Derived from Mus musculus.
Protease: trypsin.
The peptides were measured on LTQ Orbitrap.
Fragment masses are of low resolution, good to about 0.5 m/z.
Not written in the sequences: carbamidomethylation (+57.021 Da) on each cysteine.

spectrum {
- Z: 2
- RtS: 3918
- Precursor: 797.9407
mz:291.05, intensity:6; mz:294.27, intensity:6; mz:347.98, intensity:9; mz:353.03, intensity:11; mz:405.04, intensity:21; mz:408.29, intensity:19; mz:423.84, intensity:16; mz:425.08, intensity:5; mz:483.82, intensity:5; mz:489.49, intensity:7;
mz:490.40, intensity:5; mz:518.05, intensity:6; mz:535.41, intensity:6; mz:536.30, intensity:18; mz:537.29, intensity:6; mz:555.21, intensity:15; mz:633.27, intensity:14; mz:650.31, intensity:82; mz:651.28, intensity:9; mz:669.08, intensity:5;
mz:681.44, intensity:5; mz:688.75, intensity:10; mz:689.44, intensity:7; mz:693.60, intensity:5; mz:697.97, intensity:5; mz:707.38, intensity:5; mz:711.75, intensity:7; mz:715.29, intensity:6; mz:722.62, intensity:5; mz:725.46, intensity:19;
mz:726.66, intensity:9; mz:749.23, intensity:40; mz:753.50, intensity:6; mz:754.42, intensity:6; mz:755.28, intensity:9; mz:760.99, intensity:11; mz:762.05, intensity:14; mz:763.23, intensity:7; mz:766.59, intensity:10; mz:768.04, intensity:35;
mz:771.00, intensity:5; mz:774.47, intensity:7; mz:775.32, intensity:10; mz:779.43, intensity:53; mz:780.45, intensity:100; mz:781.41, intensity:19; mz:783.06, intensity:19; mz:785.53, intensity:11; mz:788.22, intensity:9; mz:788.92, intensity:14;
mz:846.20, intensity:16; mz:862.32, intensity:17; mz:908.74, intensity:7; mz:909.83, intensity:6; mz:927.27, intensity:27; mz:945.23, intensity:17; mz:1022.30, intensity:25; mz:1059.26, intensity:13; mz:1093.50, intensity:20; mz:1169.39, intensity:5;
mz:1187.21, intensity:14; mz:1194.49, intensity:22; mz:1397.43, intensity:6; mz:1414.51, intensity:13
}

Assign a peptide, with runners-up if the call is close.
VTSLTACLVNQNLR[Label:13C(6)]
Certainty: 99%

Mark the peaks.
294.27 y2 | 408.29 y3 | 536.30 y4 | 650.31 y5 | 749.23 y6 | 862.32 y7 | 1022.30 y8 | 1093.50 y9 | 1194.49 y10 | 697.97 y12++ | 846.20 b8 | 945.23 b9 | 1059.26 b10 | 1187.21 b11 | 1414.51 b13 | 518.05 y4-H2O | 633.27 y5-NH3 | 688.75 y12-H2O++ | 555.21 b6-H2O | 715.29 b7-H2O | 927.27 b9-H2O | 1169.39 b11-H2O | 1397.43 b13-NH3 | 788.92 p-H2O++ | 537.29 y4 iso1 | 651.28 y5 iso1

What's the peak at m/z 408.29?
Peak m/z 408.29 -> y3: the last 3 residues (NLR), charge 1+.

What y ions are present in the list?
y2, y3, y4, y5, y6, y7, y8, y9, y10 and y12.

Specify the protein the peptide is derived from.
Thy-1 membrane glycoprotein (Thy1, P01831), residues 22 to 35.

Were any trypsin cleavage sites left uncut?
None were missed.